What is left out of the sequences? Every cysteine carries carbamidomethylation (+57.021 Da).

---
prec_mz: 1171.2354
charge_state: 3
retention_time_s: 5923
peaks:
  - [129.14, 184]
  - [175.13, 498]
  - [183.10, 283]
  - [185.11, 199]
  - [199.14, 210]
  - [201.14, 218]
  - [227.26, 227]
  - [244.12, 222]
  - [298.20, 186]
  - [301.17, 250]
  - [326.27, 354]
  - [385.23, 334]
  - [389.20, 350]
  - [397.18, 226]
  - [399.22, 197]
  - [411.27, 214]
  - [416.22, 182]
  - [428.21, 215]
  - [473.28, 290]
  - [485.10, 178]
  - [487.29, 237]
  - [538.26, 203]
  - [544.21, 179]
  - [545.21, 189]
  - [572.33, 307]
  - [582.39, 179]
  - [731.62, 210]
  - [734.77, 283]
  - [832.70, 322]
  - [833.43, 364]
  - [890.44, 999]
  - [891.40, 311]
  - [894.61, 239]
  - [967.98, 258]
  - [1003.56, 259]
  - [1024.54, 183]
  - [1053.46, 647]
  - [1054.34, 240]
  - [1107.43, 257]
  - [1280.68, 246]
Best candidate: GQDDAIM[Oxidation]EQHHIAPIDM[Oxidation]VVVNLYPFAETVAR 90%
Mods: oxidation on M7 and oxidation on M17; Chemical formula: C154H239N41O49S2; Backbone bonds with an ion: 9 of 30; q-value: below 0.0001
Assignments:
y8 890.44
y9 1053.46
y1 175.13
y8 isotope 891.40
b17^2 or y17-H2O^2 967.98
b3 301.17
y11 1280.68
y9 isotope 1054.34
b16^2 894.61
b5 487.29
y7^2 397.18
b5^2 244.12
y4-H2O 428.21
b4-NH3 399.22
b4 416.22

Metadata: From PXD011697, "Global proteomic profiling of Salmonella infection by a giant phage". The sample under study is from Salmonella phage SPN3US. Sample details: material: cells; medium: M9CA medium with glucose. The proteins were cleaved with trypsin. Spectra from Orbitrap Fusion Lumos. The fragment scans are low resolution (about ±0.5 m/z).